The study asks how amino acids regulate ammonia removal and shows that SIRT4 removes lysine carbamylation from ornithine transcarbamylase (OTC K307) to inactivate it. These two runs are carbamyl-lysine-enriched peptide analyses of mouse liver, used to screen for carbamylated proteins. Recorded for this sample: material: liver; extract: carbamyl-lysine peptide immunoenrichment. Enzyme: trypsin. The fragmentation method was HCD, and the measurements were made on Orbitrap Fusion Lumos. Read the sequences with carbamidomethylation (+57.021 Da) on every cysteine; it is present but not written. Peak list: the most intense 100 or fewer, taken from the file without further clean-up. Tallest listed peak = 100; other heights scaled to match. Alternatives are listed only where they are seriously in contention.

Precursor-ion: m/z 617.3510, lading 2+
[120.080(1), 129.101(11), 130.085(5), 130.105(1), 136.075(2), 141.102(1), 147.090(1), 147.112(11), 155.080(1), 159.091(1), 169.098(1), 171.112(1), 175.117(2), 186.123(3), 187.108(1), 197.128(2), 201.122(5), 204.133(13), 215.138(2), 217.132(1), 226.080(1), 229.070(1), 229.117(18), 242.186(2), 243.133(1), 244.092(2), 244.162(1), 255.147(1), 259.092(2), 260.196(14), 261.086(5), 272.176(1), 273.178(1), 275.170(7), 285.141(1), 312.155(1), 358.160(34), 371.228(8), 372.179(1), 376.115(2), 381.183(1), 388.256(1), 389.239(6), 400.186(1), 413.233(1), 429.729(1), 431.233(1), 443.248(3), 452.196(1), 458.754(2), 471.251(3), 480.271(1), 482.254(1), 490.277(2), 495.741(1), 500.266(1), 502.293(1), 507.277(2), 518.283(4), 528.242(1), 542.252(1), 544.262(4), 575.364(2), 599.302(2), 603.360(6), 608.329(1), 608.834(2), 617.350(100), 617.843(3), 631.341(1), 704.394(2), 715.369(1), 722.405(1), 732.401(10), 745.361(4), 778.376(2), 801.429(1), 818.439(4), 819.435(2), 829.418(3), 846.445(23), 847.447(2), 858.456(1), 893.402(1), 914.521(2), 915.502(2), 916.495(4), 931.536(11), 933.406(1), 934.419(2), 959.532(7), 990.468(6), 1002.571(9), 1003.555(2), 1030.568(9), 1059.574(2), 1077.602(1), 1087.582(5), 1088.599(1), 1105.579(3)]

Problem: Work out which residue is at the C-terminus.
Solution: K = lysine.

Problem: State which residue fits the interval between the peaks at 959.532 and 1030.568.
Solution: The two peaks differ by 71.036; this matches alanine (A), residue mass 71.037.

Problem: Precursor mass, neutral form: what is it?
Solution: Computed: 1232.687 Da. Method: (m/z − 1.00728) × 2.

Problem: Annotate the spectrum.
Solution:
ion	m/z
y1	147.11
y2	204.13
y3	275.17
y4	388.26
y5	502.29
y6	631.34
y9	914.52
y10	1077.60
b4	490.28
b5	603.36
b6	732.40
b7	846.45
b8	959.53
b8²⁺	480.27
b9	1030.57
b10	1087.58
y1-H2O	129.10
y1-NH3	130.09
y2-H2O	186.12
y2-NH3	187.11
y4-NH3	371.23
y10-H2O	1059.57
b6-NH3	715.37
b7-NH3	829.42
b9-NH3²⁺	507.28
a5	575.36
a8	931.54
a9	1002.57
precursor-NH3²⁺	608.83
precursor²⁺	617.35
Y immonium	136.08
y1-H2O 13C	130.11
b7 13C	847.45

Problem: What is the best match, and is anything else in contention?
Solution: RYLGIENLAGK (confidence 99%)

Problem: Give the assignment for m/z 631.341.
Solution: m/z 631.341 is identified as y6, representing the last 6 residues (ENLAGK), charge 1+.

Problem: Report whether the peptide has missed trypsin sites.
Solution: It contains 1, located after R1.